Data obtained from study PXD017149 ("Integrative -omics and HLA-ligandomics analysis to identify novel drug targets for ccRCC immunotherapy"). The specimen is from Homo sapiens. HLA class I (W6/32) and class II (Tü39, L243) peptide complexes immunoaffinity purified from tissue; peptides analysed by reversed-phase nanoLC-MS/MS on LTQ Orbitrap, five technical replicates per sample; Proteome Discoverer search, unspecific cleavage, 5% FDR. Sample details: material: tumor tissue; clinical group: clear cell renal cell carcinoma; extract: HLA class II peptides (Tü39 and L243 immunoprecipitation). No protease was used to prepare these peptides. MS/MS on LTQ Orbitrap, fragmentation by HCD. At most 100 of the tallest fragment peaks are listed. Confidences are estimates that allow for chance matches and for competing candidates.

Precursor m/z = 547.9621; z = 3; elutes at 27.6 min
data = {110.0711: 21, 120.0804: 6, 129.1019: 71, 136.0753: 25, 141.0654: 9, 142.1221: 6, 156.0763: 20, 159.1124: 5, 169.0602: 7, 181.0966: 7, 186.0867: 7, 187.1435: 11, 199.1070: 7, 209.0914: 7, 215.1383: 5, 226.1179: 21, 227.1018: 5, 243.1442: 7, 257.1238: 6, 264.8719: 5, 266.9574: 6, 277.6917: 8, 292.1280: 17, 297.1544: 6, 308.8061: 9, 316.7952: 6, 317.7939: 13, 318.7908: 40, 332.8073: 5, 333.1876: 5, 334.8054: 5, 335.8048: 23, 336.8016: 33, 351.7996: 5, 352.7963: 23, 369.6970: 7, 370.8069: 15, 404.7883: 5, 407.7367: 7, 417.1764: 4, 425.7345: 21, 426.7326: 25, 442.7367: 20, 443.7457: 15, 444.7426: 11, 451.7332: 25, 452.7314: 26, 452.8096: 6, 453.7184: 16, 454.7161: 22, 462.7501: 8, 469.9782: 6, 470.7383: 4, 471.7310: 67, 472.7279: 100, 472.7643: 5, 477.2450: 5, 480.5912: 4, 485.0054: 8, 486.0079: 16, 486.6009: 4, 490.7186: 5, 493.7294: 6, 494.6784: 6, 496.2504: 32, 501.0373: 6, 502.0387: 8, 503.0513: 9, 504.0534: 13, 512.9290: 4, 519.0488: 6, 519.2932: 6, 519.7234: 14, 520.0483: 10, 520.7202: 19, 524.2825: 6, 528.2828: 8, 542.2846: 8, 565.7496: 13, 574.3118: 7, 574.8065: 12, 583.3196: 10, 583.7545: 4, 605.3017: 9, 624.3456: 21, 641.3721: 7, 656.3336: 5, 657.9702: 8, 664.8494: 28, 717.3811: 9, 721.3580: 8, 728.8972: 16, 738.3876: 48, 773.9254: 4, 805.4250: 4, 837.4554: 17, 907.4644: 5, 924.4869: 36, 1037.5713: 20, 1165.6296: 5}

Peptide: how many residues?
Peptide length = 14 residues.

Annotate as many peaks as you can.
333.19 → y_3
496.25 → y_4
624.35 → y_5
738.39 → y_6
369.70 → y_6(2+)
837.46 → y_7
924.49 → y_8
462.75 → y_8(2+)
1037.57 → y_9
519.29 → y_9(2+)
1165.63 → y_10
583.32 → y_10(2+)
664.85 → y_11(2+)
728.90 → y_12(2+)
524.28 → y_13(3+)
186.09 → b_2
477.25 → b_4
605.30 → b_5
805.43 → b_7
721.36 → y_6-NH3
907.46 → y_8-NH3
574.31 → y_10-H2O(2+)
574.81 → y_10-NH3(2+)
656.33 → y_11-NH3(2+)
169.06 → b_2-NH3
297.15 → b_3-NH3
443.75 → b_8-H2O(2+)
542.28 → parent-NH3(3+)
136.08 → Y immonium

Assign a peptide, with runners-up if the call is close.
ANKYQISVNKYRGT
Estimated confidence: very high, 99%
Next best: none found